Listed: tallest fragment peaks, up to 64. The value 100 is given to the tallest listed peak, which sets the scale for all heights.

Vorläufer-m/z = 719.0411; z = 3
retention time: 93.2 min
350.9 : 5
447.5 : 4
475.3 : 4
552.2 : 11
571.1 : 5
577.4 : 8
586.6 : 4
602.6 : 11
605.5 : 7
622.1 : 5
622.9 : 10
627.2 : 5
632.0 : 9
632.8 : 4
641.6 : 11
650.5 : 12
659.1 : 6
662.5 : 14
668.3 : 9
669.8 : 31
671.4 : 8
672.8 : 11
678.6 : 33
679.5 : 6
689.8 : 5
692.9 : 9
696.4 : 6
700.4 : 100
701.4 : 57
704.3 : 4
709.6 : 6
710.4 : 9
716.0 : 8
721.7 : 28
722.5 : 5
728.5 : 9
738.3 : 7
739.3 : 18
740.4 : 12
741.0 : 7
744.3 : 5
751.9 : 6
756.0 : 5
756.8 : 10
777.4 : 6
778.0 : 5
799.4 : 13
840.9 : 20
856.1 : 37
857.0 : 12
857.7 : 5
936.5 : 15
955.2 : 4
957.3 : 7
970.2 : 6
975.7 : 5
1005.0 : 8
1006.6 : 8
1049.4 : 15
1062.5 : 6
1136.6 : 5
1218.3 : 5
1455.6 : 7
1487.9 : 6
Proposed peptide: IGVAGAHSGDLASYGVPSLNAAK
Conf.: very likely
Could also be: n/a
Formula: C94H151N27O31
Theoretical neutral mass: 2154.1069 Da
Intensity explained: 48%
From protein: Branched-chain amino acid ABC transporter substrate-binding protein (Defa_08580, A0ABQ0E7C3)
Protein's organism: Desulfovibrio falkowii
Order not shown by the fragments: I1-G2, V3-A12, P17-A22
Assigned peaks:
* 700.4 = y7
* 799.4 = y8
* 856.1 = y9
* 662.5 = y21^3
* 1049.4 = b12
* 1136.6 = b13
* 650.5 = b14^2
* 678.6 = b15^2
* 1455.6 = b16
* 728.5 = b16^2
* 1005.0 = b22^2
* 669.8 = b15-H2O^2
* 701.4 = y7 iso1
* 857.0 = y9 iso1

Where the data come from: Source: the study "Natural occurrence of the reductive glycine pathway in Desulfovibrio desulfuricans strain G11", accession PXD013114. This one is from Desulfovibrio falkowii. Sample details: strain: G11 (DSM 7057); material: cells; medium: heterotrophic (acetate/H2/CO2/sulphate); time: late exponential phase. The peptides come from proteins digested with trypsin. Peptides were fragmented with CID and the spectra were recorded on LTQ Orbitrap. Fragments were measured at unit resolution, so match them within 0.5 m/z.